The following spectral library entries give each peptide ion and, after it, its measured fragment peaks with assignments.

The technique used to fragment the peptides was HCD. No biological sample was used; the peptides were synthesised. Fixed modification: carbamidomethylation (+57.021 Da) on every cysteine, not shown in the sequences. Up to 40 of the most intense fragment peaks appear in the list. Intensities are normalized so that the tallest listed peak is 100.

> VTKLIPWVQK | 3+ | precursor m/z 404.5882
129.103 8 y1-H2O
147.113 4 y1
159.092 5 W immonium
173.129 4 a2
201.124 5 b2
228.135 3 int VQ
230.150 6 int TK
255.195 3
257.162 3 y2-H2O
258.144 4 y2-NH3
264.200 63
270.181 3
275.172 6 y2
278.197 5 b5^2
284.140 6 int PW
312.726 10
326.724 4 b6^2
327.276 3
329.189 100 y5^2
343.234 3 int TKL
355.271 4 int KLI
374.240 24 y3
383.208 3 int PWV
419.763 3 b7^2
424.291 5 b4-H2O
428.324 11
442.303 15 b4
456.319 5 int TKLI
474.810 2
506.322 10 y8^2
511.266 2 int PWVQ
527.393 3 a5
537.377 3 b5-H2O
539.356 4
555.387 19 b5
556.846 28 y9^2
560.320 21 y4
652.440 3 b6
657.373 40 y5
883.543 4 y7
Estimated probability: 0.99

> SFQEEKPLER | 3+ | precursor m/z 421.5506
120.081 14 F immonium
129.103 21
162.092 4
165.103 2
175.119 7 y1
207.113 100 a2
230.114 2 int QE-CO
235.108 11 b2
240.099 3 int QE-H2O
240.135 9
241.081 3
257.653 8 y4^2
258.109 4 int QE
258.151 2
276.134 3 int FQ
304.162 3 y2
321.701 5 y5^2
337.514 5
369.137 2
377.217 4 y6-H2O^2
386.222 3 y6^2
386.865 3
387.151 2 int QEE
392.541 4 y9^3
415.880 1 precursor-NH3^3
417.246 4 y3
441.738 19 y7-H2O^2
450.744 7 y7^2
496.763 4
497.258 6
505.768 53 y8-H2O^2
506.263 84 y8-NH3^2
514.299 46 y4
514.773 25 y8^2
515.286 17
570.789 3
588.308 7 y9^2
642.395 4 y5
771.437 5 y6
900.480 2 y7
Estimated probability: 0.99

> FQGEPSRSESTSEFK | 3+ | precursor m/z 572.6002
120.081 22 F immonium
129.102 2 y1-H2O
147.113 1 y1
165.102 11
187.144 2
215.139 1
248.139 1 a2
259.108 6 b2-NH3
276.134 18 b2
294.181 4 y2
333.156 2 b3
462.198 2 b4
517.574 4
523.578 2 y14^3
535.247 3
560.922 5
566.593 2 precursor-H2O^3
566.926 13 precursor-NH3^3
627.802 23 y11^2
692.323 3 y12^2
698.338 1 y6
711.826 2 y13-H2O^2
720.834 100 y13^2
751.842 10
776.350 10
784.863 9 y14^2
802.366 8
1147.489 1
Estimated probability: 0.99

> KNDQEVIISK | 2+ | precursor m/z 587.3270
129.102 39 y1-H2O
130.086 3 y1-NH3
147.113 11 y1
216.134 7 y2-H2O
226.118 3 b2-NH3
234.145 41 y2
243.145 4 b2
347.229 16 y3
357.673 1 b6^2
358.172 9 b3
414.216 3 b7^2
460.312 7 y4
470.761 2 b8^2
486.231 1 b4
514.275 2 b9^2
523.278 2 y9^2
533.240 2
559.382 5 y5
569.318 1
569.810 5
578.323 23 precursor-H2O^2
578.815 100 precursor-NH3^2
615.274 3 b5
688.422 3 y6
697.315 2 b6-NH3
699.332 2
714.342 10 b6
799.440 2
810.402 3 b7-NH3
812.411 1
816.483 9 y7
827.426 21 b7
912.506 1
923.486 3 b8-NH3
931.509 12 y8
940.510 23 b8
1010.517 1 b9-NH3
1027.542 8 b9
1045.552 36 y9
1056.520 3
Estimated probability: 0.99